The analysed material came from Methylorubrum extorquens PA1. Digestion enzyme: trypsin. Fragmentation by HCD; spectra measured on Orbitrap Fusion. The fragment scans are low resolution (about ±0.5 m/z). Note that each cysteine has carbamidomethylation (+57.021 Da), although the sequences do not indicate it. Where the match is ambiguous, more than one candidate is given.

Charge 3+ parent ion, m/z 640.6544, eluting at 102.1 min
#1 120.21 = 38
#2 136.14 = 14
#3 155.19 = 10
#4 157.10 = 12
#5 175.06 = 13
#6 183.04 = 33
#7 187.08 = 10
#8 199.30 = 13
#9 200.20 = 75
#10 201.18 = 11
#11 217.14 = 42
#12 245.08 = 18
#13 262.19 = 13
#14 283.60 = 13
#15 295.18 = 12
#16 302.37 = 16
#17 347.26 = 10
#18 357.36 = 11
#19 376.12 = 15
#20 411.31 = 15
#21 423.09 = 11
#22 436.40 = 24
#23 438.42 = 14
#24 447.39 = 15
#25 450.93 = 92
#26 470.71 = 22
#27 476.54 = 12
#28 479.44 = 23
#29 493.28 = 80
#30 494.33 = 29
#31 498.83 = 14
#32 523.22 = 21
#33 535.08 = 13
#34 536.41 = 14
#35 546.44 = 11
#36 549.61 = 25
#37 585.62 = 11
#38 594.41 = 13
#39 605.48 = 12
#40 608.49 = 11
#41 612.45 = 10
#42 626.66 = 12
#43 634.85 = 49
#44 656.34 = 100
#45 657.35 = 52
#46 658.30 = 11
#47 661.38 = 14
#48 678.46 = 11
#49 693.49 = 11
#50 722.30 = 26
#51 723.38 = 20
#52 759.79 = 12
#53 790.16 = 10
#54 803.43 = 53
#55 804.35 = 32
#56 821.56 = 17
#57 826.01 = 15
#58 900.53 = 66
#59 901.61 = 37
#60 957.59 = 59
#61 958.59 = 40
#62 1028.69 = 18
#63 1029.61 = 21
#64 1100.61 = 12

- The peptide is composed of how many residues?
  Peptide length = 17 residues.

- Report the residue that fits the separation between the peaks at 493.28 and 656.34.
  Difference 163.06, in line with tyrosine (Y) (residue mass 163.06).

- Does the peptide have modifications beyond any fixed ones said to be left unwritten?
  The answer is no.

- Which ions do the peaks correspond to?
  [(175.06, "y1 +R"), (436.40, "y3 +FN"), (493.28, "y4 +G"), (656.34, "y5 +Y"), (803.43, "y6 +F"), (900.53, "y7 +P"), (450.93, "y7 2+"), (957.59, "y8 +G"), (479.44, "y8 2+"), (1028.69, "y9 +A"), (200.20, "b2 +AQ"), (347.26, "b3 +F"), (722.30, "b6 +FLD"), (821.56, "b7 +V"), (634.85, "precursor-H2O 3+"), (120.21, "imm F"), (136.14, "imm Y"), (804.35, "y6 13C"), (901.61, "y7 13C"), (958.59, "y8 13C")]

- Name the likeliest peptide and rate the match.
  AQFFLDVAAGPFYGFNR
Assignment confidence: high, 99%
Also possible: nothing close

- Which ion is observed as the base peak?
  The signal at m/z 656.34 corresponds to y5, namely the last 5 residues (YGFNR), charge 1+.

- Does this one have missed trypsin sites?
  None were missed.

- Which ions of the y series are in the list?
  y1, y3, y4, y5, y6, y7, y8 and y9.

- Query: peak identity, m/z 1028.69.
  That peak, m/z 1028.69, is y9: the last 9 residues (AGPFYGFNR), charge 1+.